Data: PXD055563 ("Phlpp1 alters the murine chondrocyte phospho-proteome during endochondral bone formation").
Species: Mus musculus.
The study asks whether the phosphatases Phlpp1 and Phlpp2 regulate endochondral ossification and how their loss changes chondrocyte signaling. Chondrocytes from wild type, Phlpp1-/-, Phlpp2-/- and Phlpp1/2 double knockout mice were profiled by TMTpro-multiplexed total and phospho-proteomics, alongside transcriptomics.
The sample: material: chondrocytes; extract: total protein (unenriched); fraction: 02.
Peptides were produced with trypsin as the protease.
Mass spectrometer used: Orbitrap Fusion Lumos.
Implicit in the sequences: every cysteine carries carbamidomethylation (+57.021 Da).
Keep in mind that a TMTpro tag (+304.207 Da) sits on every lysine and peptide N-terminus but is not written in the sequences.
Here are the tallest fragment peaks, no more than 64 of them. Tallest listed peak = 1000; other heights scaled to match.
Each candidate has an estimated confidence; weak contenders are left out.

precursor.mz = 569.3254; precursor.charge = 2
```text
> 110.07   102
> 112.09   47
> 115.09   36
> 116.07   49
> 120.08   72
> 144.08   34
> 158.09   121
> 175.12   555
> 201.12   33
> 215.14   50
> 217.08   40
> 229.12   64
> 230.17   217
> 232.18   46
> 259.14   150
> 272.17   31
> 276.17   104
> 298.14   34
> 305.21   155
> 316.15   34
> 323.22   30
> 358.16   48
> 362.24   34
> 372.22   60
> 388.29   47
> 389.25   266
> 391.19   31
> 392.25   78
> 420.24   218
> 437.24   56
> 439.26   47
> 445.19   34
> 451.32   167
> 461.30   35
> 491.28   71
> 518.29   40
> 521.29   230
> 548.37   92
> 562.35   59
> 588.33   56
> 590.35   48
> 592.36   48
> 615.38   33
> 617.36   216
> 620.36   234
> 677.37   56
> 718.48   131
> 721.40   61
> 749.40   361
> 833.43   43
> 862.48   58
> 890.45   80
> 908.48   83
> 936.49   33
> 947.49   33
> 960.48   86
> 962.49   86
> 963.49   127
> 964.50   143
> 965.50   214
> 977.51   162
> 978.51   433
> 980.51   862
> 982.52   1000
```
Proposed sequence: SEVELTR
Confidence in the match: almost certain
Alternative assignments: n/a
Modified residues: only the fixed ones
Chemical formula: C42[13C]7H85N11[15N]2O17
Calculated monoisotopic mass: 1136.6362 Da
Precursor error: +0.0 ppm
Ion assignments:
112.09 imm R-NH3
158.09 y1-NH3
175.12 y1
259.14 y2-NH3
276.17 y2
305.21 intact tag
358.16 int(EVE)
372.22 y3-NH3
389.25 y3
392.25 b1
518.29 y4
521.29 b2
592.36 a3
617.36 y5
620.36 b3
721.40 a4
749.40 b4
862.48 b5